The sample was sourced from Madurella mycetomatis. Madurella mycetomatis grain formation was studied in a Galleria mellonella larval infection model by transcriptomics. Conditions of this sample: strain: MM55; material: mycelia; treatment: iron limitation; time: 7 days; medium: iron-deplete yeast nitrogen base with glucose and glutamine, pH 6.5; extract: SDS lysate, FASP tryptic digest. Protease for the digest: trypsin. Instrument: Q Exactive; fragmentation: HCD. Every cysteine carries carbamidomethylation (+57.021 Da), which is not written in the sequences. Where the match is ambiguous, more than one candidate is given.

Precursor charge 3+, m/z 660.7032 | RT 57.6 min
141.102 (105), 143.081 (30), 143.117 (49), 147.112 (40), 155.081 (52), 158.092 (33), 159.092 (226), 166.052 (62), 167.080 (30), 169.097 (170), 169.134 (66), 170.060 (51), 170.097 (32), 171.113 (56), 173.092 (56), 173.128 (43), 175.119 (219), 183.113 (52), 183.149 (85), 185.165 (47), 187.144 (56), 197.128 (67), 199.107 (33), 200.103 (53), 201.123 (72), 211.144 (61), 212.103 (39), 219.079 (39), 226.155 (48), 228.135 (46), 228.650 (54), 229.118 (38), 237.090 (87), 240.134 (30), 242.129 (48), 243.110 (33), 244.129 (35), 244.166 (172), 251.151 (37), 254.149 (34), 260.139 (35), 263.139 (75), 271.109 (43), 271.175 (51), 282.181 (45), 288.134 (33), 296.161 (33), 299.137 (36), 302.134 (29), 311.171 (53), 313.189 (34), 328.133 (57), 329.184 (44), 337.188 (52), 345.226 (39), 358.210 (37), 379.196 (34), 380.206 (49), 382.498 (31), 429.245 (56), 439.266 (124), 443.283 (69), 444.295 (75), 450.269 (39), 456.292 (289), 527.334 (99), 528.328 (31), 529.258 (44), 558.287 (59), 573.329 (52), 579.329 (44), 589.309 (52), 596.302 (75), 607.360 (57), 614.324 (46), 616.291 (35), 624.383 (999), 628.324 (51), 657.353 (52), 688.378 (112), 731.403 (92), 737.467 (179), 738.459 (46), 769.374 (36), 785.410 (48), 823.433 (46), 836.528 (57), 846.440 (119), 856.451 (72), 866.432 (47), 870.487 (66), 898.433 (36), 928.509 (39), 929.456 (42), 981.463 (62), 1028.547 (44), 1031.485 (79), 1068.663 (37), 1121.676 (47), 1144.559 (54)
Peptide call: WTQSLDKGDLVLPAPALR, probability 0.99
Modified residues: none
Formula: C90H146N24O26
Calculated monoisotopic mass: 1979.0840 Da
Mass error: +1.9 ppm
Matched intensity: 41%
Cleavages seen: 9 of 17
Peaks accounted for: 158.09 is y1-NH3 | 159.09 is immonium W | 175.12 is y1 | 228.65 is y4++ | 240.13 is int(APA) | 260.14 is a2 | 271.18 is y2-NH3 | 282.18 is int(LPA) | 288.13 is b2 | 311.17 is int(QSL-H2O) | 329.18 is int(QSL) | 337.19 is int(PAPA) | 439.27 is y4-NH3 | 450.27 is int(PAPAL) | 456.29 is y4 | 527.33 is y5 | 607.36 is y6-NH3 | 624.38 is y6 | 737.47 is y7 | 836.53 is y8 | 898.43 is b8-H2O | 1031.49 is b9 | 1121.68 is y11 | 1144.56 is b10